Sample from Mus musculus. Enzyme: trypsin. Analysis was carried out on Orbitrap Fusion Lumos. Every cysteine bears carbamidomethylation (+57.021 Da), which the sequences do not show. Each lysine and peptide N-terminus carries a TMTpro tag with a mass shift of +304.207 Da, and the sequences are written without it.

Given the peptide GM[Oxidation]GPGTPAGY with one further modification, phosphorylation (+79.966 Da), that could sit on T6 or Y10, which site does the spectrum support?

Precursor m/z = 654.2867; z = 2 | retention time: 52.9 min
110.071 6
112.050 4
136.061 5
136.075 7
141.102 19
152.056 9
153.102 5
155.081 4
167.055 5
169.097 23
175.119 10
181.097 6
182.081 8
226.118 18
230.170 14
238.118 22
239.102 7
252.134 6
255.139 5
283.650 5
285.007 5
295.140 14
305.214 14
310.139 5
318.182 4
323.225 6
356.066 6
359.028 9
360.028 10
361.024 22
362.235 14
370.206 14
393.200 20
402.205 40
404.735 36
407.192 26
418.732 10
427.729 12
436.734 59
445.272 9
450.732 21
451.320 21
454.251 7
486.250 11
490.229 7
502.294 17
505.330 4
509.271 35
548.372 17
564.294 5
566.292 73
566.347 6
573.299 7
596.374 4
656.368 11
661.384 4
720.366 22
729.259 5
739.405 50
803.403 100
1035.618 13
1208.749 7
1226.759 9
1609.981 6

With the modification at T6, the peptide reads GM[Oxidation]GPGT[Phospho]PAGY. For y1 at 182.081, y2 at 239.102 and y4 at 407.192, T6 gives a match and placement on Y10 gives none.

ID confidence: 0.99
Fragment annotation:
803.403	b6-H3PO4
566.292	b3
509.271	b2
407.192	y4
720.366	b5
226.118	internal PAG
502.294	b3-CH4SO
362.235	b1
305.214	intact tag
656.368	b5-CH4SO
445.272	b2-CH4SO
182.081	y1
136.075	Y immonium
239.102	y2
490.229	y5-H3PO4
310.139	y3